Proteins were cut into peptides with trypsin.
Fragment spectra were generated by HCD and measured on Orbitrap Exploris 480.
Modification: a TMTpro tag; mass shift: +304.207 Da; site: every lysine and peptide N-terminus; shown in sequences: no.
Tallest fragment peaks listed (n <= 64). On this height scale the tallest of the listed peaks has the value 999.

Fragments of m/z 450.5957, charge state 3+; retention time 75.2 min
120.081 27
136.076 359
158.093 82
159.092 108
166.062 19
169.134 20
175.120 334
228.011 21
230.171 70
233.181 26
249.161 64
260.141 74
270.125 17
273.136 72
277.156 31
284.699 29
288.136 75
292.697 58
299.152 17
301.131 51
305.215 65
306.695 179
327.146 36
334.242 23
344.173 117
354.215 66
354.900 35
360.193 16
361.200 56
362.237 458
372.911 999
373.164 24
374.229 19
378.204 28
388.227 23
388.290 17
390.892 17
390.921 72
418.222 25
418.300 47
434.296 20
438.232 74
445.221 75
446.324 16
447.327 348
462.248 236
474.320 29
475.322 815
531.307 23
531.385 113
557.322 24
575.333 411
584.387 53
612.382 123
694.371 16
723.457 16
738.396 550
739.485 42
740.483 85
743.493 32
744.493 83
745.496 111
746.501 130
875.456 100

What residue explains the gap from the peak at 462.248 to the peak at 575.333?
The step is 113.085; leucine or isoleucine (L/I) has residue mass 113.084 and matches it.

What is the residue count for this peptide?
8 residues.

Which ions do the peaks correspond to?
y_1 175.120, y_2 361.200, y_3 462.248, y_4 575.333, y_5 738.396, y_6 875.456, y_6^2 438.232, b_1 362.237, b_2 475.322, b_3 612.382, b_3^2 306.695, b_4^2 388.227, y_1-NH3 158.093, y_2-NH3 344.173, y_3-NH3 445.221, y_4-H2O 557.322, a_1 334.242, a_2 447.327, a_3 584.387, int YI-CO 249.161, int TW-CO 260.141, int TW-H2O 270.125, int HY-CO 273.136, int YI 277.156, int TW 288.136, int HY 301.131, int YIT-H2O 360.193, int YIT 378.204, Y immonium 136.076, W immonium 159.092, whole tag 305.215

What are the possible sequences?
GIHYITWR
How sure: 0.99